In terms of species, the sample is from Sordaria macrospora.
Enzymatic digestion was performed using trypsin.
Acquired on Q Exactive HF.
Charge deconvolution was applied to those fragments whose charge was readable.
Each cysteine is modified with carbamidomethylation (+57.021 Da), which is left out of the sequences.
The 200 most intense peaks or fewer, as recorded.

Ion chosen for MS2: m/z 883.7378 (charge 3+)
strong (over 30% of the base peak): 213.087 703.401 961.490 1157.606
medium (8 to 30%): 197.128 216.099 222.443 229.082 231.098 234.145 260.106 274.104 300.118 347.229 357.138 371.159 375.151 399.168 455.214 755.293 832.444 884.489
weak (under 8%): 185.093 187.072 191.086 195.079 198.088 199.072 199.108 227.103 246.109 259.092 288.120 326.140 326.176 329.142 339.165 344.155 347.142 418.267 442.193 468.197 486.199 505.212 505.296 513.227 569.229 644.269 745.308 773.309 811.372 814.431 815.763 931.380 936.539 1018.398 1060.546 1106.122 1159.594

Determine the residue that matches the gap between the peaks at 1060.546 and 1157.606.
The spacing comes out at 97.060. That corresponds to proline (P), residue mass 97.053.

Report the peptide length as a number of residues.
25 residues in total.

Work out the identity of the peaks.
185.09: int PD-CO
187.07: int GE
197.13: int PV
198.09: int QS-H2O
199.11: int TP
213.09: int PD
216.10: int QS
227.10: int EP
231.10: int ET
234.15: y2
246.11: a3
259.09: int EE
260.11: int MQ
274.10: b3
288.12: int GET
344.16: int QSQ
347.14: int SMQ
347.23: y3
357.14: b4-H2O
375.15: b4
399.17: int PDW
418.27: y4
455.21: int PVEE
486.20: int PDWS
505.30: y5
569.23: b6-H2O
644.27: int PDWSAS
703.40: y7
755.29: b7-H2O
773.31: b7
814.43: y8-H2O
832.44: y8
931.38: b9
961.49: y9
1018.40: b10
1060.55: y10
1157.61: y11

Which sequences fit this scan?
{"SGETPDWSASMQSQPVEEPTSALSK": 0.99}

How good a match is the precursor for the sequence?
Compared with the calculated m/z (883.7377), the error amounts to +0.1 ppm.

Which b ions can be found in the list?
b3, b4, b7, b9 and b10.

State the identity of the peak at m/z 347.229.
m/z 347.229 corresponds to y3, i.e. the last 3 residues (LSK), charge 1+.